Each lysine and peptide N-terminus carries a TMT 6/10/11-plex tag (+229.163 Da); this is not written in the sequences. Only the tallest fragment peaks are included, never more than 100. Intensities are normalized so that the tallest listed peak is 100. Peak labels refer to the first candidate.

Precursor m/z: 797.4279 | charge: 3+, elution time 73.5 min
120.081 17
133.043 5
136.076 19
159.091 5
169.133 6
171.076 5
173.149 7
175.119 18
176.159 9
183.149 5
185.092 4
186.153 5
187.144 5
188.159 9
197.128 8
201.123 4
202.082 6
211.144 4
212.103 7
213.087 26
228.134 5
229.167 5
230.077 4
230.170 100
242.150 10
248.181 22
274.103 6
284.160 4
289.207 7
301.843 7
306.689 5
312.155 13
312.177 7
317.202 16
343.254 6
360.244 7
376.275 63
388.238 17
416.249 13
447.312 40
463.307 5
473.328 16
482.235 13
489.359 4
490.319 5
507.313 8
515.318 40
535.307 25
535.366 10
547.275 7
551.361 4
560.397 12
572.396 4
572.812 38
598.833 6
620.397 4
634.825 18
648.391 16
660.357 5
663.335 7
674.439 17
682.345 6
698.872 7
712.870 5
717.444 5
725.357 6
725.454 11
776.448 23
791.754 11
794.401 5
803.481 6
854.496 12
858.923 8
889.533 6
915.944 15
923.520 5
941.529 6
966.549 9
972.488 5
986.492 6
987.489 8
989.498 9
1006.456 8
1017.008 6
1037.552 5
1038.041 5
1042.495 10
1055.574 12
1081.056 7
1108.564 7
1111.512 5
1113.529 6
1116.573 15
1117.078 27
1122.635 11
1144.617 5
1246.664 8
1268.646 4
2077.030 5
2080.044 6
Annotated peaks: 376.275 y1 +K | 447.312 y2 +A | 560.397 y3 +I | 674.439 y4 +N | 803.481 y5 +E | 966.549 y6 +Y | 1122.635 y8 +GV | 317.202 b1 +S | 388.238 b2 +A | 535.307 b3 +F | 648.391 b4 +L | 776.448 b5 +Q | 889.533 b6 +L | 1268.646 b9 +QND(na) | 289.207 a1 | 360.244 a2 | 507.313 a3 | 620.397 a4 | 791.754 precursor-NH3³⁺ | 120.081 imm F | 136.076 imm Y | 230.170 tag ion
Possible peptides:
- SAFLQLQNDGVYENIAK plus a sodium ion in place of a proton (+21.982 Da), site not determined 0.90
Protein match: Hemocyanin type 2 (A0A7R6MNQ8) | Observed mass: 2389.262 Da

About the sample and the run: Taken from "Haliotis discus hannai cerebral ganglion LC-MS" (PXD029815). The biological source of the sample is Haliotis discus hannai. Conditions of this sample: run type: fraction series; material: cerebral ganglion; time of day: 00:00 (group D) and 12:00 (group L) mixed in TMT set. Protein cleavage by trypsin. Mass spectrometer LTQ FT, fragmentation HCD.